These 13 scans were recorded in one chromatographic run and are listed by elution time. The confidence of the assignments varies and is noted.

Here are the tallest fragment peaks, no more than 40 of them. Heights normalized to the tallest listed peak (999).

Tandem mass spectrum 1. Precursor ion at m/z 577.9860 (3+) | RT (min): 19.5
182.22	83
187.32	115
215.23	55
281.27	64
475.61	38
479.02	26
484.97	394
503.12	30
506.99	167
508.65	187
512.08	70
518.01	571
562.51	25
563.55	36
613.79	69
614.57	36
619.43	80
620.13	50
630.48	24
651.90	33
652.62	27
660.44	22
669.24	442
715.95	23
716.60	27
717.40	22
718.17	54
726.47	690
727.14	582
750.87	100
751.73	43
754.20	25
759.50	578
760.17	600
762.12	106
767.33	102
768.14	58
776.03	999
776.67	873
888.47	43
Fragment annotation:
182.22 → y1
281.27 → y2
888.47 → y7
508.65 → y8^2+
651.90 → y11^2+
715.95 → y12^2+
759.50 → y13^2+
506.99 → y13^3+
215.23 → b2
716.60 → b7
726.47 → b13^2+
484.97 → b13^3+
776.03 → b14^2+
518.01 → b14^3+
767.33 → b14-H2O^2+
187.32 → a2
750.87 → y13-H2O^2+ or y13-NH3^2+
Candidates, best first:
1. TISKTKGQPREPQVY [confident, 99%]
Mass error: +2.7 ppm | Matched intensity: 56% | Backbone bonds with an ion: 7 of 14 | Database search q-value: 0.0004 | Peptide ends: one end was not made by the enzyme

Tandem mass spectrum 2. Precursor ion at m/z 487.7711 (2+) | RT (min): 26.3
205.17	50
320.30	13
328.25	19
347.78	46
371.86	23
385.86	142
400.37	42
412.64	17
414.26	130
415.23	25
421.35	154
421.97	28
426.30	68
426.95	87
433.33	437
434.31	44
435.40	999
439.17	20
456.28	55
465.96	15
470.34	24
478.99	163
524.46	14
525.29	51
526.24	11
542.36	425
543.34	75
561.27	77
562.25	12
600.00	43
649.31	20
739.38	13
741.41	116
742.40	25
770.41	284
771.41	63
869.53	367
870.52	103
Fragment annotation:
205.17 → y2
433.33 → y4
561.27 → y5
414.26 → b4
542.36 → b5
770.41 → b7
385.86 → b7^2+
869.53 → b8
435.40 → b8^2+
525.29 → b5-NH3
478.99 → precursor-H2O^2+
434.31 → y4 13C
526.24 → b5-NH3 13C
562.25 → y5 13C
771.41 → b7 13C
870.52 → b8 13C
Candidates, best first:
1. KTALQPMVS [confident, 99%]
Mass error: +1.0 ppm | Matched intensity: 78% | Backbone bonds with an ion: 4 of 8 | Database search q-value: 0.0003 | Protein: Uromodulin (UMOD, P07911) | Residues: 436-444 | Organism: Homo sapiens | Peptide ends: one end was not made by the enzyme

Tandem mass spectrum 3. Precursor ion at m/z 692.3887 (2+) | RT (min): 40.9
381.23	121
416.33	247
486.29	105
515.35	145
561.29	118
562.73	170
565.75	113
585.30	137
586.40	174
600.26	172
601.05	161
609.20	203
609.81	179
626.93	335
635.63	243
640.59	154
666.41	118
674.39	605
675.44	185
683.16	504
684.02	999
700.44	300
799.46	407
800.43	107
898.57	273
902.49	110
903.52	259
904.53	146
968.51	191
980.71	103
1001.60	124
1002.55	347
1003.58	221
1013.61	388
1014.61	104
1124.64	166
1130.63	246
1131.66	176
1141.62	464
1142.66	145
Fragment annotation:
416.33 → y3
515.35 → y4
586.40 → y5
700.44 → y6
799.46 → y7
898.57 → y8
1013.61 → y9
1141.62 → y10
635.63 → y11^2+
486.29 → b4
585.30 → b5
968.51 → b9
1124.64 → b10
626.93 → b11^2+
666.41 → b6-H2O
683.16 → precursor-H2O^2+
800.43 → y7 13C
1014.61 → y9 13C
1142.66 → y10 13C
Candidates, best first:
1. NKQDVVNAVRQL [confident, 99%]
Mass error: -0.1 ppm | Matched intensity: 48% | Backbone bonds with an ion: 11 of 11 | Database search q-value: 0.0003 | Protein: Collagen alpha-3(VI) chain (COL6A3, P12111) | Residues: 1087-1098 | Organism: Homo sapiens | Peptide ends: one end was not made by the enzyme

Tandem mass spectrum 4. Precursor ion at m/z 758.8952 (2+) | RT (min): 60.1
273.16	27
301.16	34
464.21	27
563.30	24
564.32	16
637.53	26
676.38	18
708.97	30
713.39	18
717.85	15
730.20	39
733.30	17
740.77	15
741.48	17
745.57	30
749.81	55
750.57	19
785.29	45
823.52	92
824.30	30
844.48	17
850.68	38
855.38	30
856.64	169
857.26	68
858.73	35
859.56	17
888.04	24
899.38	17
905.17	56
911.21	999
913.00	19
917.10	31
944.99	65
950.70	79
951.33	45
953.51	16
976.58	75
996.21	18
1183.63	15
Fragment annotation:
563.30 → y4
676.38 → y5
637.53 → y10^2+
953.51 → b8
1183.63 → b10
823.52 → b7-NH3
Candidates, best first:
1. LEQQNQVLETKW selected as M+1 [leaning, 65%]

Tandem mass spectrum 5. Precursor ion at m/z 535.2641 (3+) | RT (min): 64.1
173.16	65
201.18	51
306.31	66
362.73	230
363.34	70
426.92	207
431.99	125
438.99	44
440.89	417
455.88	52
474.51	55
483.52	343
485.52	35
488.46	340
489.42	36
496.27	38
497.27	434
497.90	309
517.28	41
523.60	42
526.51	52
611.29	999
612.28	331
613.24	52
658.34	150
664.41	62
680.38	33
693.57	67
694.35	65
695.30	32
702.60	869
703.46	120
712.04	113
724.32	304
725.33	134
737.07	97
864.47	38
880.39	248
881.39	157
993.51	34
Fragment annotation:
496.27 → y4
611.29 → y5
306.31 → y5^2+
724.32 → y6
362.73 → y6^2+
455.88 → y7^2+
702.60 → y11^2+
201.18 → b2
880.39 → b7
440.89 → b7^2+
993.51 → b8
497.27 → b8^2+
712.04 → b12^2+
488.46 → b8-H2O^2+
173.16 → a2
431.99 → b7-H2O^2+ or b11^3+
612.28 → y5 13C
725.33 → y6 13C
881.39 → b7 13C
Candidates, best first:
1. TVLHQDWLN(+0.98)GKEY [confident, 99%]
Mass error: +1.6 ppm | Matched intensity: 72% | Backbone bonds with an ion: 6 of 12 | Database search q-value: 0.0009

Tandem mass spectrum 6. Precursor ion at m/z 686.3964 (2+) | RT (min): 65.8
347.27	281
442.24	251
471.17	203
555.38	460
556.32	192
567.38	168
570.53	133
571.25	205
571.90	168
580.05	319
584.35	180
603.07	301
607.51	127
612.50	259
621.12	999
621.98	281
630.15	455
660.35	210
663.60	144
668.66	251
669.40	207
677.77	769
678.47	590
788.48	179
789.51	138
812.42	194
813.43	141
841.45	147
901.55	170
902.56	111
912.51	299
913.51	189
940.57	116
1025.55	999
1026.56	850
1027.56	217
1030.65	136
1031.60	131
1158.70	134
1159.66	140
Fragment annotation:
347.27 → y3
660.35 → y6
788.48 → y7
901.55 → y8
1030.65 → y9
1158.70 → y10
580.05 → y10^2+
471.17 → b4
584.35 → b5
841.45 → b7
912.51 → b8
1025.55 → b9
621.12 → b11^2+
567.38 → b5-NH3
442.24 → y4-H2O or y8-H2O^2+
677.77 → precursor-H2O^2+
902.56 → y8 13C
913.51 → b8 13C
Candidates, best first:
1. NVQELKEAIKSL [confident, 99%]
Mass error: +1.0 ppm | Matched intensity: 50% | Backbone bonds with an ion: 9 of 11 | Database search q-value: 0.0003 | Protein: Collagen alpha-1(VI) chain (COL6A1, P12109) | Residues: 683-694 | Organism: Homo sapiens | Peptide ends: one end was not made by the enzyme

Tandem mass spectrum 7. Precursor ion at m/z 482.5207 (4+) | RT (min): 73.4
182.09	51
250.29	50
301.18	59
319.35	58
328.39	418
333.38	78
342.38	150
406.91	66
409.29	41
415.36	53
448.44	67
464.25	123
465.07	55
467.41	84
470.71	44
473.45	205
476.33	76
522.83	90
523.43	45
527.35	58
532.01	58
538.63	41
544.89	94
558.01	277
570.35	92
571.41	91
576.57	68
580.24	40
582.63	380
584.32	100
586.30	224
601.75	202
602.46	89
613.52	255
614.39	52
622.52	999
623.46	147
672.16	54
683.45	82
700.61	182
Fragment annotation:
182.09 → y1
558.01 → y9^2+
622.52 → y10^2+
700.61 → y12^2+
467.41 → y12^3+
586.30 → y15^3+
527.35 → b5
584.32 → b6
683.45 → b7
342.38 → b7^2+
406.91 → b8^2+
464.25 → b9^2+
544.89 → b15^3+
582.63 → b16^3+
613.52 → y10-H2O^2+
Candidates, best first:
1. GLRLSGVEDGHQRIILY selected as M+1 [confident, 99%]
Matched intensity: 58% | Backbone bonds with an ion: 8 of 16 | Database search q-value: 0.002 | Protein: Collagen alpha-1(XV) chain (COL15A1, P39059) | Residues: 121-137 | Organism: Homo sapiens

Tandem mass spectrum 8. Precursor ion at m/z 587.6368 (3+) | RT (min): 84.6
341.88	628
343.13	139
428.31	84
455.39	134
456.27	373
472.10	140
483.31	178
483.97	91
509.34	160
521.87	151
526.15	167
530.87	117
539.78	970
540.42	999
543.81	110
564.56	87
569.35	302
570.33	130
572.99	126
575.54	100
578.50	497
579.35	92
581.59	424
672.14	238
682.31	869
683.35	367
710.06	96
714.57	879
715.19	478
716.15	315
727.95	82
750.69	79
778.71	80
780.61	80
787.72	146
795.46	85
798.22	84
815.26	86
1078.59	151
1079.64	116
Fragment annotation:
682.31 → y6
341.88 → y6^2+
795.46 → y7
472.10 → y8^2+
483.31 → b10^2+
1078.59 → b11
539.78 → b11^2+
798.22 → b16^2+
530.87 → b11-H2O^2+
581.59 → precursor-H2O^3+
683.35 → y6 13C
1079.64 → b11 13C
Candidates, best first:
1. HLGVGPEGAFLPPHQGF selected as M+1 [fairly confident, 85%]
Matched intensity: 40% | Backbone bonds with an ion: 4 of 16 | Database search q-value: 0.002 | Protein: Arylsulfatase A (ARSA, P15289) | Residues: 125-141 | Organism: Homo sapiens

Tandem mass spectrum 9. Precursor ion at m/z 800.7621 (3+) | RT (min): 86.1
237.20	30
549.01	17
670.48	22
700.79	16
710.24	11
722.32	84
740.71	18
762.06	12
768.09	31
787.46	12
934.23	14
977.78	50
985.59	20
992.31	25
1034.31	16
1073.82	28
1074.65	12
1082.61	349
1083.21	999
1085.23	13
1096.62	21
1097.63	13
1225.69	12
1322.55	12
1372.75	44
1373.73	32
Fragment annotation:
1096.62 → y9
1225.69 → y10
977.78 → y17^2+
1082.61 → y19^2+
722.32 → y19^3+
768.09 → y20^3+
237.20 → b2
1073.82 → y19-H2O^2+
1097.63 → y9 13C
Candidates, best first:
1. VHPISTQSPDLEPILRHGIQY [fairly confident, 90%]
Mass error: +2.0 ppm | Matched intensity: 32% | Backbone bonds with an ion: 5 of 20 | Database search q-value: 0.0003 | Protein: Kininogen-1 (KNG1, P01042) | Residues: 146-166 | Organism: Homo sapiens | Peptide ends: one end was not made by the enzyme

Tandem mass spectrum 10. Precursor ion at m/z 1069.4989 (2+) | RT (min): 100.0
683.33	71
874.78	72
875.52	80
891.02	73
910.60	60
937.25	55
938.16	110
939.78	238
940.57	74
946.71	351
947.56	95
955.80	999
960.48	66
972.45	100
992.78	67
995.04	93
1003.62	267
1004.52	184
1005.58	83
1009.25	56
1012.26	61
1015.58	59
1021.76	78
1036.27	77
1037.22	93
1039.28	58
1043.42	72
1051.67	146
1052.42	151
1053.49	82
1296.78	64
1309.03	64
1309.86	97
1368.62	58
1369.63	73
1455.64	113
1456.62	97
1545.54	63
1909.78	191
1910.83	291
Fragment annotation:
683.33 → y6
1296.78 → y12
875.52 → y16^2+
1012.26 → y18^2+
1052.42 → b9
1368.62 → b12
1455.64 → b13
891.02 → b16^2+
1909.78 → b17
955.80 → b17^2+
946.71 → b17-H2O^2+
995.04 → b18-H2O^2+
1053.49 → b9 13C
1456.62 → b13 13C
Candidates, best first:
1. DC(+57.02)LGC(+57.02)VHPISTQSPDLEPI [confident, 99%]
Mass error: +0.6 ppm | Matched intensity: 48% | Backbone bonds with an ion: 8 of 18 | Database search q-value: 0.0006 | Protein: Kininogen-1 (KNG1, P01042) | Residues: 141-159 | Organism: Homo sapiens | Peptide ends: one end was not made by the enzyme

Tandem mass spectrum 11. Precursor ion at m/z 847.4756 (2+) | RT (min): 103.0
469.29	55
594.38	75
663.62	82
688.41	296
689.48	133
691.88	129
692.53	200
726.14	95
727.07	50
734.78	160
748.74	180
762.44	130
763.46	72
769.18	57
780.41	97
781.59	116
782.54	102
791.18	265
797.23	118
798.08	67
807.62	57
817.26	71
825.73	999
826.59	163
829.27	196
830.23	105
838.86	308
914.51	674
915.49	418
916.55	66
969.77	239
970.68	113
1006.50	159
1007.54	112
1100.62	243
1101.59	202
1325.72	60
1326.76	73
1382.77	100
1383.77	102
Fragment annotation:
688.41 → y6
817.26 → y7
914.51 → y8
1100.62 → y9
1325.72 → y11
663.62 → y11^2+
1382.77 → y12
691.88 → y12^2+
748.74 → y13^2+
797.23 → y14^2+
594.38 → b6
780.41 → b7
1006.50 → b9
762.44 → b7-H2O
838.86 → precursor-H2O^2+
689.48 → y6 13C
915.49 → y8 13C
1007.54 → b9 13C
1101.59 → y9 13C
1383.77 → y12 13C
Candidates, best first:
1. TPLGPKWPEPVFGRL [confident, 99%]
Mass error: +0.9 ppm | Matched intensity: 53% | Backbone bonds with an ion: 8 of 14 | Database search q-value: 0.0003 | Protein: Mannan-binding lectin serine protease 2 (MASP2, O00187) | Residues: 16-30 | Organism: Homo sapiens | Peptide ends: one end was not made by the enzyme

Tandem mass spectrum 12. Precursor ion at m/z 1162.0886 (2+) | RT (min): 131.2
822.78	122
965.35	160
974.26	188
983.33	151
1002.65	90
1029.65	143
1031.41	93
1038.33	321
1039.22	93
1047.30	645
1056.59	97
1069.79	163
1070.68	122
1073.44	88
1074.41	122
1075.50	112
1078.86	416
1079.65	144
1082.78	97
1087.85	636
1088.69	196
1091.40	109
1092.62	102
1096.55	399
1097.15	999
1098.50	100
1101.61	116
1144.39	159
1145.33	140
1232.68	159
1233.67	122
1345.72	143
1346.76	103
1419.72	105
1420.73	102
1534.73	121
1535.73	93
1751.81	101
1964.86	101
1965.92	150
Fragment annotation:
1232.68 → y11
1345.72 → y12
1091.40 → b11
1419.72 → b14
1534.73 → b15
1964.86 → b19
1047.30 → b20^2+
1096.55 → b21^2+
1073.44 → b11-H2O
1074.41 → b11-NH3
1233.67 → y11 13C
1346.76 → y12 13C
1420.73 → b14 13C
1535.73 → b15 13C
1965.92 → b19 13C
Candidates, best first:
1. STEASTGNMVISKLN(+0.98)DTTLQVL [fairly confident, 85%]
Mass error: +0.1 ppm | Matched intensity: 34% | Backbone bonds with an ion: 7 of 21 | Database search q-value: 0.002 | Protein: Olfactomedin-4 (OLFM4, Q6UX06) | Residues: 397-418 | Organism: Homo sapiens

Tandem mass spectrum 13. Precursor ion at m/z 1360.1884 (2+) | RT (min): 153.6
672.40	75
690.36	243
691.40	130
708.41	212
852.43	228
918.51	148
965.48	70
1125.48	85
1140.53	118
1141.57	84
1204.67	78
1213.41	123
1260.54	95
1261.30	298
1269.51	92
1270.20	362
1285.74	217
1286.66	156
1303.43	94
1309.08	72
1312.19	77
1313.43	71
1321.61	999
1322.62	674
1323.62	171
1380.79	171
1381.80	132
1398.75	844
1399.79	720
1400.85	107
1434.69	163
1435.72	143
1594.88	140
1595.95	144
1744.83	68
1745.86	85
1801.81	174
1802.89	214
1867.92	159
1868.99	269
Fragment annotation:
852.43 → y7
965.48 → y8
1125.48 → y9
1321.61 → y11
1434.69 → y12
1744.83 → y15
1801.81 → y16
708.41 → b6
918.51 → b8
1285.74 → b12
1398.75 → b13
1594.88 → b15
1867.92 → b17
1213.41 → b22^2+
690.36 → b6-H2O
1380.79 → b13-H2O
1286.66 → b12 13C
1322.62 → y11 13C
1399.79 → b13 13C
1435.72 → y12 13C
1595.95 → b15 13C
1745.86 → y15 13C
1802.89 → y16 13C
Candidates, best first:
1. ELQHSIPLGPNVLPVC(+57.02)LPDN(+0.98)ETLY [leaning, 80%]

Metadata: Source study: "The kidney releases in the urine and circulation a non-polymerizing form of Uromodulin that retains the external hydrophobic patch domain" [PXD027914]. The sample was obtained from Homo sapiens. Protein digestion was performed with chymotrypsin. Precursors were fragmented using CID. Fragments were measured at unit resolution, so match them within 0.5 m/z.